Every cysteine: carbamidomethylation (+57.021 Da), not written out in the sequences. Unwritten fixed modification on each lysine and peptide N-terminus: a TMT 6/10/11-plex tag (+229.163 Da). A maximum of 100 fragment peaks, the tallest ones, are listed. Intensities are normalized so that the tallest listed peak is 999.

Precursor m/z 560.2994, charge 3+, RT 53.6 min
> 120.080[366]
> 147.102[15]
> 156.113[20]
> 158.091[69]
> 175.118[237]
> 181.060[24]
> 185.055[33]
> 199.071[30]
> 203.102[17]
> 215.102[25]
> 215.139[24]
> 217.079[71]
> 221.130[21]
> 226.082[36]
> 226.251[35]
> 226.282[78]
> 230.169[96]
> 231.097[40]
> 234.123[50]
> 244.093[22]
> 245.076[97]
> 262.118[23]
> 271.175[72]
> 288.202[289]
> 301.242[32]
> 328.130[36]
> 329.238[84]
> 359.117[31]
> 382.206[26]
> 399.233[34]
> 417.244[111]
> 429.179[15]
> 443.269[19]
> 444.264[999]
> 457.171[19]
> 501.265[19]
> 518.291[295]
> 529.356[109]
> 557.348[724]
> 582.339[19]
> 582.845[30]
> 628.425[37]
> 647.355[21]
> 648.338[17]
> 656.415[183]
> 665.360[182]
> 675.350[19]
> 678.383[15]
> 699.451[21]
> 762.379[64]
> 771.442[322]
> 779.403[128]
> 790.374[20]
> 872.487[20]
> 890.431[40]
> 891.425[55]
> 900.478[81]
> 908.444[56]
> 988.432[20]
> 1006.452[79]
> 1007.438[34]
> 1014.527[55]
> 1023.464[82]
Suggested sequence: VDLVDENFTELR (prob. 99%)
Theoretical neutral mass: 1677.8777 Da
Mass error: -0.8 ppm
Matched intensity: 90%
Cleavages seen: 11 of 11
Protein: Ubiquitin-conjugating enzyme E2 K (UBE2K, P61086)
Location: 29-40
Species: Homo sapiens
Neutral mass: 1677.876 Da
Stretches of unproven order: none
Assignments:
444.264,b(2)
557.348,b(3)
120.080,immonium F
771.442,b(5)
518.291,y(4)
288.202,y(2)
175.118,y(1)
656.415,b(4)
665.360,y(5)
779.403,y(6)
417.244,y(3)
529.356,a(3)
245.076,int. DE
230.169,tag ion
329.238,b(1)
1023.464,y(8)
900.478,b(6)
1006.452,y(8)-NH3
271.175,y(2)-NH3
217.079,int. DE-CO
158.091,y(1)-NH3
762.379,y(6)-NH3
908.444,y(7)
1014.527,b(7)
891.425,y(7)-NH3
234.123,int. NF-CO
231.097,int. TE
890.431,y(7)-H2O
628.425,a(4)
226.082,int. EN-H2O
399.233,y(3)-H2O
301.242,a(1)
359.117,int. DEN
215.102,int. VD
262.118,int. NF
244.093,int. EN
647.355,y(5)-H2O
872.487,a(6)
501.265,y(4)-NH3
648.338,y(5)-NH3
203.102,int. TE-CO

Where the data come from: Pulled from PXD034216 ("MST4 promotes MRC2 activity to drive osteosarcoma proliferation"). Organism: Homo sapiens. Sample conditions: strain: SaOS-2; material: osteosarcoma cells; tmt mix: MST4 overexpression and empty vector control, three replicates each. The protease here was trypsin. The instrument was Orbitrap Fusion, and the fragmentation method was HCD.